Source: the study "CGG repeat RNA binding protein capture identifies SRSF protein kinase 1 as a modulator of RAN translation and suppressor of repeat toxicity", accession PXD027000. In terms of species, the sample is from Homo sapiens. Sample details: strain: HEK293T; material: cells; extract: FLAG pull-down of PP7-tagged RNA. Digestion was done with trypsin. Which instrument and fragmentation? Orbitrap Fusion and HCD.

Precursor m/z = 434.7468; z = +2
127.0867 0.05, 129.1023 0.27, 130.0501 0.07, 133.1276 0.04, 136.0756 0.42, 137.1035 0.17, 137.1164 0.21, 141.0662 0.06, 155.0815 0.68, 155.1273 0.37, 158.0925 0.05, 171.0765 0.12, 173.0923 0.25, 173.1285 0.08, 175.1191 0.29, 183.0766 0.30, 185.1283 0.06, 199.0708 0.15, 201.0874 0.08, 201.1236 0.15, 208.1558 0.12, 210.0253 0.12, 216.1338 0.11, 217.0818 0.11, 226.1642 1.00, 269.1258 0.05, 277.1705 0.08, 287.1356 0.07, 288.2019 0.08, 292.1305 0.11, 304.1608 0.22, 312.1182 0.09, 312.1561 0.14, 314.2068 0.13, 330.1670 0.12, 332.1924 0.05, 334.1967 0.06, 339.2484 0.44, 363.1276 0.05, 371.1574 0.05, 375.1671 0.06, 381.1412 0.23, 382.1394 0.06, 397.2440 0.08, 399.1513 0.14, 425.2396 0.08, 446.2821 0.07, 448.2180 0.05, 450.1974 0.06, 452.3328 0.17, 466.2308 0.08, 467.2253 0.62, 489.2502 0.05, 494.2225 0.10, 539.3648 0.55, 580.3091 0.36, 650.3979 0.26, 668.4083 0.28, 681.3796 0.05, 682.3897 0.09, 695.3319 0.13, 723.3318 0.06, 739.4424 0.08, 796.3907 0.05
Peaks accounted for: y1 155.1273, y2 226.1642, y3 339.2484, y4 452.3328, y5 539.3648, y6 668.4083, y7 739.4424, b2 201.0874, y1-H2O 137.1164, y2-H2O 208.1558, y6-H2O 650.3979, b2-H2O 183.0766, b3-H2O 312.1182, b4-H2O 399.1513, a2 173.0923, internal ESL-H2O 312.1561, internal SLI 314.2068, internal ESL 330.1670
Sequence: EAESLIAK(+8) [secure, 99%]
Mods: a heavy SILAC label on K8; Molecular formula: C31[13C]6H65N7[15N]2O14; Intensity explained: 44%; Bonds covered: 7 of 7; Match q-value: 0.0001; Taxon: Homo sapiens; Neutral mass: 867.479 Da; Order not shown by the fragments: none